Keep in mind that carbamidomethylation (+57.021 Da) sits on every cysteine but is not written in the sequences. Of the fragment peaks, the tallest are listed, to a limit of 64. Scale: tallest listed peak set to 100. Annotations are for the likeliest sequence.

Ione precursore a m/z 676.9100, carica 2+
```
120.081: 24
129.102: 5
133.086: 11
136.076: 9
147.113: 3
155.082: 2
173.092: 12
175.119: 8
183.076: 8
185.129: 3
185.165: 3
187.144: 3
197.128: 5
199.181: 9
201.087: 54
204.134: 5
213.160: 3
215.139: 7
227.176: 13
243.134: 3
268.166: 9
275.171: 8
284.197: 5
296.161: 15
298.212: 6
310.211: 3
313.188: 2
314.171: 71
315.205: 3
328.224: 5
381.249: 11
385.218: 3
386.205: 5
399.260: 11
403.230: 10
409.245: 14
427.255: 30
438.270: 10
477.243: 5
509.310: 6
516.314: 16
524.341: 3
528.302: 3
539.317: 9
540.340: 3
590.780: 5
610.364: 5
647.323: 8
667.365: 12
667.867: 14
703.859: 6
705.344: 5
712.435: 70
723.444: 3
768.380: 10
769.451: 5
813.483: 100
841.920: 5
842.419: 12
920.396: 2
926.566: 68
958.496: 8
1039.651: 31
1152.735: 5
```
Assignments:
* 129.102 = y1-H2O
* 147.113 = y1
* 173.092 = a2
* 183.076 = b2-H2O
* 185.129 = int. AL
* 185.165 = int. VL-CO
* 187.144 = int. IT-CO
* 197.128 = int. PV
* 199.181 = int. LL-CO
* 201.087 = b2
* 204.134 = y2
* 213.160 = int. VL
* 215.139 = int. IT
* 227.176 = int. LL
* 275.171 = y3
* 296.161 = b3-H2O
* 298.212 = int. ALL
* 310.211 = int. PVL
* 313.188 = int. LQA
* 314.171 = b3
* 328.224 = int. LIT
* 385.218 = y4-H2O
* 386.205 = y4-NH3
* 399.260 = a4
* 403.230 = y4
* 409.245 = b4-H2O
* 427.255 = b4
* 438.270 = int. PVLQ
* 509.310 = int. PVLQA
* 516.314 = y5
* 540.340 = b5
* 712.435 = y7
* 813.483 = y8
* 926.566 = y9
* 1039.651 = y10
* 1152.735 = y11
Best match: EALLITPVLQAGK - 0.99
Calculated mass: 1351.8075 Da; Mass error: -1.5 ppm; Share of listed intensity explained: 75%; Protein's organism: Homo sapiens; Precursor neutral mass: 1351.805 Da; Residues the ladder does not order: E1-A2, P7-V8

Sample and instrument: Derived from Homo sapiens. For these spectra the fragmentation method was HCD.